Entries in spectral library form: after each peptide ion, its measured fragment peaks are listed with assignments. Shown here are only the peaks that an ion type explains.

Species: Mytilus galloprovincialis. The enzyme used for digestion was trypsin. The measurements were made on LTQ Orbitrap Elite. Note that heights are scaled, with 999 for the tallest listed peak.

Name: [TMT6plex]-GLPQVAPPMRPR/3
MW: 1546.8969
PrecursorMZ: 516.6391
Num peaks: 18
175.119 112 y1
226.118 141 int PQ
230.170 557 intact tag
272.172 70 y2
287.191 101 b1
372.280 158 a2
400.275 997 b2
482.255 78 int PPMR
597.389 206 a4
625.386 999 b4
639.339 242 y5-NH3
656.365 252 y5
696.460 106 a5
724.450 134 b5
736.394 422 y6-NH3
753.418 636 y6
807.428 127 y7-NH3
824.451 157 y7
Probability correct: 0.99

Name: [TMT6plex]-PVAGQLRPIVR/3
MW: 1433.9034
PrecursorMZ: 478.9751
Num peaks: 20
101.071 227 imm Q
158.093 151 y1-NH3
175.119 884 y1
230.170 999 intact tag
387.271 156 y3
426.292 434 b2
467.298 177 y4-NH3
484.325 685 y4
497.330 328 b3
554.351 338 b4
623.399 222 y5-NH3
654.415 117 a5
682.410 460 b5
736.487 246 y6-NH3
864.543 147 y7-NH3
921.562 391 y8-NH3
938.587 113 y8
992.601 733 y9-NH3
1009.629 182 y9
1091.664 379 y10-NH3
Probability correct: 0.99